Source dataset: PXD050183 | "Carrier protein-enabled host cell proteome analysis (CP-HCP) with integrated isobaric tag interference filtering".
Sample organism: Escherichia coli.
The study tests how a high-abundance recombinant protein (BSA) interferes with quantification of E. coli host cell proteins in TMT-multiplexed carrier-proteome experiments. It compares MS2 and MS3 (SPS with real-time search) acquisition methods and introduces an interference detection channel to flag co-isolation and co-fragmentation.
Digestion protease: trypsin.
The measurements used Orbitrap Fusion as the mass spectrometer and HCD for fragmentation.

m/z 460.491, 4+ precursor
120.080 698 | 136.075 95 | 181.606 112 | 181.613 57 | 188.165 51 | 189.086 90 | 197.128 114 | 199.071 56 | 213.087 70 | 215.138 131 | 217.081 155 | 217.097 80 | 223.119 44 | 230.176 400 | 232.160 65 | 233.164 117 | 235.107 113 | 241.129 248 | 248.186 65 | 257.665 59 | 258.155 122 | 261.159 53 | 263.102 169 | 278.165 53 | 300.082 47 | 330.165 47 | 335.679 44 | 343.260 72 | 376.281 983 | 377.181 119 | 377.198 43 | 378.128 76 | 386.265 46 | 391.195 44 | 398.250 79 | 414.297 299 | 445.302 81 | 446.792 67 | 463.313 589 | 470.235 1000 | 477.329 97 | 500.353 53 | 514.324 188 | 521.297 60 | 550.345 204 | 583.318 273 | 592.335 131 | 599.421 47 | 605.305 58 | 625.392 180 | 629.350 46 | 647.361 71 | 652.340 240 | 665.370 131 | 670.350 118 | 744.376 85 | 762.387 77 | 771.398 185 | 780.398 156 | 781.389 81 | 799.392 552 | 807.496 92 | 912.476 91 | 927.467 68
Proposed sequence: TRPDLSEIFDDSSK(+229.16), 99%
Theoretical neutral mass: 1837.9261 Da
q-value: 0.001
Source protein: Phosphate acetyltransferase (pta, P0A9M8)
Residues: 185-198
Measured neutral mass: 1837.935 Da
Peak assignments:
120.080: immonium F
189.086: internal-SE-CO
199.071: internal-SE-H2O
213.087: internal-PD
217.081: internal-SE
232.160: y2^2
233.164: internal-IF-CO
235.107: internal-FD-CO
241.129: b2-NH3
258.155: b2
261.159: internal-IF
263.102: internal-FD
330.165: internal-LSE
335.679: b6^2
376.281: y1
378.128: internal-FDD
391.195: b7-H2O^2
445.302: y2-H2O
463.313: y2
470.235: b4
550.345: y3
583.318: b5
647.361: y4-H2O
652.340: b6-H2O
665.370: y4
670.350: b6
762.387: y5-H2O
771.398: a7
780.398: y5
781.389: b7-H2O
799.392: b7
912.476: b8
927.467: y6